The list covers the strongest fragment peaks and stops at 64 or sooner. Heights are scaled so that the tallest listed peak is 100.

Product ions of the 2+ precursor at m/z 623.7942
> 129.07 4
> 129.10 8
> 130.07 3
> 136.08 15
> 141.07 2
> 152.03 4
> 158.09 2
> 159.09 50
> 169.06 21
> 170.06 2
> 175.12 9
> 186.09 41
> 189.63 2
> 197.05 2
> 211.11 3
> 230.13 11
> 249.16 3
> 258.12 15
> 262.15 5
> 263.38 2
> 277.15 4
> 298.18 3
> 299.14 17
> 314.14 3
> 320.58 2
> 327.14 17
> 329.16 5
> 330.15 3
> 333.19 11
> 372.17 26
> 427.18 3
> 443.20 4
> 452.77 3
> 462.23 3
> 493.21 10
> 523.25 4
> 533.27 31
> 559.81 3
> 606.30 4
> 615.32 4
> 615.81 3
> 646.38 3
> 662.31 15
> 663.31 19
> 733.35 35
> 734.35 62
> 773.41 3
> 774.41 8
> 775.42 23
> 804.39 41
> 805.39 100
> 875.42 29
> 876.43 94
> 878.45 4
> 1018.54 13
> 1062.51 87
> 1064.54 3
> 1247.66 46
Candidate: GQWAAAEAEASR [99%]
Modifications: none
Monoisotopic mass: 1245.5738 Da
Precursor mass error: +0.0 ppm
Bonds covered: 10 of 11
Ions assigned:
> 129.07 4 (unknown)
> 129.10 8 (unknown)
> 130.07 3 (unknown)
> 136.08 15 (unknown)
> 141.07 2 (unknown)
> 152.03 4 (unknown)
> 158.09 2 (a2)
> 159.09 50 (W immonium)
> 169.06 21 (b2-NH3)
> 170.06 2 (b2-NH3 13C)
> 175.12 9 (y1)
> 186.09 41 (b2)
> 189.63 2 (unknown)
> 197.05 2 (unknown)
> 211.11 3 (unknown)
> 230.13 11 (unknown)
> 249.16 3 (unknown)
> 258.12 15 (unknown)
> 262.15 5 (y2)
> 263.38 2 (unknown)
> 277.15 4 (unknown)
> 298.18 3 (unknown)
> 299.14 17 (unknown)
> 314.14 3 (unknown)
> 320.58 2 (unknown)
> 327.14 17 (unknown)
> 329.16 5 (internal WAA)
> 330.15 3 (unknown)
> 333.19 11 (y3)
> 372.17 26 (b3)
> 427.18 3 (unknown)
> 443.20 4 (b4)
> 452.77 3 (unknown)
> 462.23 3 (y4)
> 493.21 10 (unknown)
> 523.25 4 (unknown)
> 533.27 31 (y5)
> 559.81 3 (unknown)
> 606.30 4 (unknown)
> 615.32 4 (unknown)
> 615.81 3 (unknown)
> 646.38 3 (unknown)
> 662.31 15 (y6)
> 663.31 19 (unknown)
> 733.35 35 (y7)
> 734.35 62 (unknown)
> 773.41 3 (unknown)
> 774.41 8 (unknown)
> 775.42 23 (unknown)
> 804.39 41 (y8)
> 805.39 100 (unknown)
> 875.42 29 (y9)
> 876.43 94 (unknown)
> 878.45 4 (unknown)
> 1018.54 13 (unknown)
> 1062.51 87 (unknown)
> 1064.54 3 (unknown)
> 1247.66 46 (unknown)

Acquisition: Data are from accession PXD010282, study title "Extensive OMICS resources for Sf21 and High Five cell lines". The study's record names Spodoptera frugiperda and Trichoplusia ni. Experimental condition: strain: High Five; material: cells; extract: tryptic peptides, high pH reversed-phase prefractionated; method: MaxQuant Andromeda peak list, HCD FTMS. The digestion used trypsin. The software merged each recognised isotope cluster into one peak at charge 1.